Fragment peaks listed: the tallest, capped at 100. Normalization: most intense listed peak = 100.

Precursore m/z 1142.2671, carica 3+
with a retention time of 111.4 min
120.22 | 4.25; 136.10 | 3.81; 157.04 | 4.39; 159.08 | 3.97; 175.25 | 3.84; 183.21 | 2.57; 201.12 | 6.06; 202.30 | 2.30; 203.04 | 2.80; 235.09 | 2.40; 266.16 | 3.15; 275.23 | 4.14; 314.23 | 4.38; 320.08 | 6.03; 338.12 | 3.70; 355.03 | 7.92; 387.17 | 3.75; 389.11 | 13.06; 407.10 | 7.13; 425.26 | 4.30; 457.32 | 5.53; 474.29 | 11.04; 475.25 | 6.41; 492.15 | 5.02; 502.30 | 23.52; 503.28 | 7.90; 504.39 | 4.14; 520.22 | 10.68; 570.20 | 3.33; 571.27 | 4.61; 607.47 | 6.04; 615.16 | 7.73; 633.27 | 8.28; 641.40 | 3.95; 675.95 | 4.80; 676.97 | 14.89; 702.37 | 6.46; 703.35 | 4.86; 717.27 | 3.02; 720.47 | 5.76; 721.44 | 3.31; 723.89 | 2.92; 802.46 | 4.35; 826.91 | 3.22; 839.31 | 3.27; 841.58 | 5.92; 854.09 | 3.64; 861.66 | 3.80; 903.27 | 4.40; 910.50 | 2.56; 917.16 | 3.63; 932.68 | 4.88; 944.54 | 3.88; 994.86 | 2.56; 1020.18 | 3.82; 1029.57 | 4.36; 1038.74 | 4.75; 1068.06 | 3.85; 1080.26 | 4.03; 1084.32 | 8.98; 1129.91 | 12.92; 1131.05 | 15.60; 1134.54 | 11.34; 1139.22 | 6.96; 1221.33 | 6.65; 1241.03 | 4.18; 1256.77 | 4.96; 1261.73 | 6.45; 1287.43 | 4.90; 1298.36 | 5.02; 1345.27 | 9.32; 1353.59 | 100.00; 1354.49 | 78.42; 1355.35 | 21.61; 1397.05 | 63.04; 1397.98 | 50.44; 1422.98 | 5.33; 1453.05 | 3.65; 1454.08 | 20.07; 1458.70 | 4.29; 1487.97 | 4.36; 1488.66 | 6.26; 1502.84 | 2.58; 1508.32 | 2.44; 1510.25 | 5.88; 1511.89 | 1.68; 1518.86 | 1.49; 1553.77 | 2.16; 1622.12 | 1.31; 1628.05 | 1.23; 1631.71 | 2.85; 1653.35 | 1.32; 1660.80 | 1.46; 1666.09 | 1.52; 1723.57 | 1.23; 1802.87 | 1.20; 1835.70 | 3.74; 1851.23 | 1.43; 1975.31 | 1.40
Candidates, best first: {"DGFSLISPPAPFLVDAVTSSAPPLPEDSTLKQK": "90%"}
Modified residues: none | Calculated monoisotopic mass: 3423.7814 Da | Backbone bonds with an ion: 8 of 32 | Neutral mass: 3423.779 Da | Stretches of unproven order: D1-F3, P8-A21, L24-K31, Q32-K33
Fragment ions:
275.23	y2
676.97	y12++
1353.59	y26++
1397.05	y27++
320.08	b3
407.10	b4
520.22	b5
633.27	b6
720.47	b7
1134.54	b23++
802.46	y7-NH3
389.11	b4-H2O
502.30	b5-H2O
702.37	b7-H2O
1502.84	b30-H2O++
120.22	imm(F)
503.28	b5-H2O isotope
721.44	b7 isotope

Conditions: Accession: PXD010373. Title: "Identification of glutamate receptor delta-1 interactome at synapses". The sample was obtained from Mus musculus. The study maps proteins that bind the glutamate receptor delta-1 (GluD1) at developing synapses, to explain how it organises inhibitory synapses. GluD1 was immunoprecipitated from synaptic membrane fractions of postnatal day 15 mouse brains in three independent replicates, each compared with a control pull-down using total rabbit IgG. Digest: trypsin. Setup: Orbitrap Fusion Lumos, HCD. Fragment tolerance: 0.5 m/z.